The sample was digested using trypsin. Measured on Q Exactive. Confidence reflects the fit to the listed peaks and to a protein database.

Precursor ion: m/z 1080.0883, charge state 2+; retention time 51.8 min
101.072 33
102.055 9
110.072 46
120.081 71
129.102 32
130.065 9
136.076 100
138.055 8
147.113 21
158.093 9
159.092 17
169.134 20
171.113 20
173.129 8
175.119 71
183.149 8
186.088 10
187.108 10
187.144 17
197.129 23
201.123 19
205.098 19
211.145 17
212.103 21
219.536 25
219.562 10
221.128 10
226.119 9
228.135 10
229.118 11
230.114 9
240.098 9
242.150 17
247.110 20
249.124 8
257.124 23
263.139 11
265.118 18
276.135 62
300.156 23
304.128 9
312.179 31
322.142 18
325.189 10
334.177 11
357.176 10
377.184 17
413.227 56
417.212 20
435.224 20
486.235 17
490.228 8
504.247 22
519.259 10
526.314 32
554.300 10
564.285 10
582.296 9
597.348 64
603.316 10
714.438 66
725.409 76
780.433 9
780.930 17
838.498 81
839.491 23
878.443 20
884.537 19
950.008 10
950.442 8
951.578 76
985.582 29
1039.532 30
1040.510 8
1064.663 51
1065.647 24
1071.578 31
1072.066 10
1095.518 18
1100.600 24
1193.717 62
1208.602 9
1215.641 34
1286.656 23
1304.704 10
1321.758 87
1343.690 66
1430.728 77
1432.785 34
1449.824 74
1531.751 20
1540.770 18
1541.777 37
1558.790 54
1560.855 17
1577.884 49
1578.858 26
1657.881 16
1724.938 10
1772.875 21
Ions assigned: immonium Q (101.072), immonium E (102.055), immonium H (110.072), immonium F (120.081), immonium Y (136.076), y1-NH3 (158.093), b2 (171.113), y1 (175.119), internal TF-CO (221.128), internal LQ (242.150), internal YT-H2O (247.110), internal TF (249.124), internal QQ (257.124), internal YT (265.118), internal GYT-H2O (304.128), y2 (312.179), internal GYT (322.142), b3 (334.177), internal TFQ (377.184), y3 (413.227), b4-H2O (417.212), b4 (435.224), y4 (526.314), a5 (554.300), b5-H2O (564.285), b5 (582.296), y5 (597.348), y6 (725.409), y13-H2O++ (780.433), y13-NH3++ (780.930), y7 (838.498), y8 (951.578), y9 (1064.663), precursor-NH3++ (1071.578), b9 (1095.518), y10 (1193.717), b10 (1208.602), y11 (1321.758), y12-NH3 (1432.785), y12 (1449.824), y13-NH3 (1560.855), y13 (1577.884), y14 (1724.938)
Candidate: LGYTFQQQELLLQALTHR (0.99)
Modified residues: none | Chemical formula: C98H155N27O28 | Calculated mass: 2158.1535 Da | Precursor error: +4.0 ppm | Matched intensity: 55% | Cleavages seen: 16 of 17 | Measured neutral mass: 2158.162 Da | Residues whose order the peaks leave open: L1-G2
Probable second peptide in the scan: FGALDVQSGADDTGLPMLVVR (2+, m/z 1081.06): b2 (205.098), b3 (276.135), b5 (504.247), b6 (603.316), y6 (714.438), y8 (884.537), y11 (1215.641), y15 (1558.790)